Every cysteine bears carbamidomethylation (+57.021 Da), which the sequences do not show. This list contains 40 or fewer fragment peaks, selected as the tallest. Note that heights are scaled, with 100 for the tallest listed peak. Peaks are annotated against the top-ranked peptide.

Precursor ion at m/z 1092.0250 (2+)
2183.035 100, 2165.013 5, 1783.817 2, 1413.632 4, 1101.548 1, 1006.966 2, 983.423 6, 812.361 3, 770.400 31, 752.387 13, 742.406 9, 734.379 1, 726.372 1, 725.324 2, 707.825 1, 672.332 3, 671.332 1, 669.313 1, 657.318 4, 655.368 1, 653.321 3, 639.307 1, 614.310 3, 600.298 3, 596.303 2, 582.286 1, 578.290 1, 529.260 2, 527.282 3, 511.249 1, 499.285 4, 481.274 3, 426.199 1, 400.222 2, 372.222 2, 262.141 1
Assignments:
262.14,y2+ +DK
725.32,y6+
812.36,y7+ +S
983.42,y9+ +GN
1413.63,y13+
1783.82,y17+
1006.97,y20++ +AGT
400.22,b5+
499.29,b6+ +V
614.31,b7+ +D
671.33,b8+ +G
770.40,b9+ +V
1101.55,b12+ +PYA
481.27,b6-H2O+
596.30,b7-H2O+
653.32,b8-H2O+
752.39,b9-H2O+
372.22,a5+
742.41,a9+
2183.04,parent+
Possible peptides:
#1 GIAGTVDGVPYAVGNSGFMQDK (secure)
Modifications: none; Monoisotopic mass: 2182.0365 Da; Precursor mass error: -0.5 ppm; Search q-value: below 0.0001; Protein match: Heavy metal translocating P-type ATPase (Amuc_0876, B2UQH4); Position in protein: 501-522; Measured neutral mass: 2182.035 Da

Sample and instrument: organism=Akkermansia muciniphila ATCC BAA-835. For digestion, trypsin was used. Recorded on timsTOF Pro.